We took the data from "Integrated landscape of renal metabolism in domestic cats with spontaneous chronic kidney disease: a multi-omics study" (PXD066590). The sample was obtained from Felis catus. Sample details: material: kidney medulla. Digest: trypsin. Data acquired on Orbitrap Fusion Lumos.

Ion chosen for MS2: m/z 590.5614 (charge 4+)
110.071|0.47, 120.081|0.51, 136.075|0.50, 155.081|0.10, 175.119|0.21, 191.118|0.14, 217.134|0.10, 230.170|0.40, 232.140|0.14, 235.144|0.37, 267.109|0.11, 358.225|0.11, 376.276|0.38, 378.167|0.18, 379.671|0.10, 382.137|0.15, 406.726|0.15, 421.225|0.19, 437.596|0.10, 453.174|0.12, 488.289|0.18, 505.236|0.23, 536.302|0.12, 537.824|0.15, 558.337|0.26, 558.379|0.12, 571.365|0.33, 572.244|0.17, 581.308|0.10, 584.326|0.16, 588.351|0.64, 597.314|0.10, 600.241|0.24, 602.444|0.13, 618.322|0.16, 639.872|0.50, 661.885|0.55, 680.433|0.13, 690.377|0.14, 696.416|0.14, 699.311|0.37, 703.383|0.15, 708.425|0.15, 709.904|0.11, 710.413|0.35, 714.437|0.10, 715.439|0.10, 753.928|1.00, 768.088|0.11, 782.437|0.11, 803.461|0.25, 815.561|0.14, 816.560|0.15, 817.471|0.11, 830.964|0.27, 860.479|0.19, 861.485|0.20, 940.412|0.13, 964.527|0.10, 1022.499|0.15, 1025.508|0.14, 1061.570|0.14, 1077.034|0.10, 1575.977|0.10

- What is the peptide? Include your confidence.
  {"FADEHVPGSPFTVK[TMT6plex]ISGEGR": "99%"}

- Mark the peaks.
  110.071 = immonium H; 120.081 = immonium F; 155.081 = int(PG); 175.119 = y1+; 191.118 = a2+; 230.170 = tag ion; 232.140 = y2+; 267.109 = int(EH); 382.137 = int(DEH); 453.174 = int(ADEH); 488.289 = y7++; 505.236 = y5+; 537.824 = y8++; 558.379 = int(TVK[TMT6plex]); 572.244 = a5+; 581.308 = b14+++; 588.351 = y9++; 600.241 = b5+; 618.322 = y6+; 661.885 = y10++; 699.311 = b6+; 710.413 = y11++; 753.928 = y12++; 782.437 = y13++; 830.964 = y14++; 940.412 = b9+